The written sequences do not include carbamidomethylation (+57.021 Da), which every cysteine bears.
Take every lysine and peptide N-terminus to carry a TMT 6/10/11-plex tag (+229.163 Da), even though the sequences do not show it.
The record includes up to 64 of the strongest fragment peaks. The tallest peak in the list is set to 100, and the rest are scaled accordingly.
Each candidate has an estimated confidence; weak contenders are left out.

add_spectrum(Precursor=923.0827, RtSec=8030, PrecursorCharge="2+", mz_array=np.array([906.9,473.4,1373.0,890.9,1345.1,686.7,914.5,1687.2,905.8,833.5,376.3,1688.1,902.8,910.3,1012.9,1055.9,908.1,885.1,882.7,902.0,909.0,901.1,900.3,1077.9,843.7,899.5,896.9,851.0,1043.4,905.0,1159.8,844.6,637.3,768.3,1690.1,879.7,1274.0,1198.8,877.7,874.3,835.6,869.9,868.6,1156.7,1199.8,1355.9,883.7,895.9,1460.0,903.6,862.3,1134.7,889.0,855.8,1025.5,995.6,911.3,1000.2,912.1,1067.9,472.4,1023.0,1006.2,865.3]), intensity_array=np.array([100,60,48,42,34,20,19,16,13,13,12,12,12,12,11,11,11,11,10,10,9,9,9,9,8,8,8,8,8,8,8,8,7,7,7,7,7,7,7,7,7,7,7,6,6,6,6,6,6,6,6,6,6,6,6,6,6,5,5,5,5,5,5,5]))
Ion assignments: 473.4 = y2, 1373.0 = b11, 1345.1 = a11, 686.7 = y5, 914.5 = precursor-H2O^2, 833.5 = y6, 376.3 = y1, 1012.9 = b7, 882.7 = b6-NH3, 1077.9 = y8, 899.5 = b6, 1159.8 = b8, 1274.0 = b10, 1198.8 = b9-H2O, 1355.9 = b11-NH3, 883.7 = b6-NH3 iso1, 1460.0 = y12
Proposed peptide: RGVLLMLFGGVPK (confidence 99%)
Modified residues: only the fixed ones | Formula: C81[13C]8H151N19[15N]2O18S | Calculated monoisotopic mass: 1844.1476 Da | Matched intensity: 37% | Bonds covered: 8 of 12 | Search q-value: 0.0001 | Order not shown by the fragments: G2-L5

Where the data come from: Sample species: Homo sapiens. Conditions of this sample: material: cells; health: high grade serous ovarian cancer; extract: acetyl-lysine peptide enrichment (acetylome); multiplexed conditions: cell line pairs (platinum-sensitive and resistant), carboplatin 8 h, 24 h or vehicle, plus bridge channel. Digestion: trypsin. Recorded with CID fragmentation (instrument: Orbitrap Fusion). Fragment tolerance: 0.5 m/z.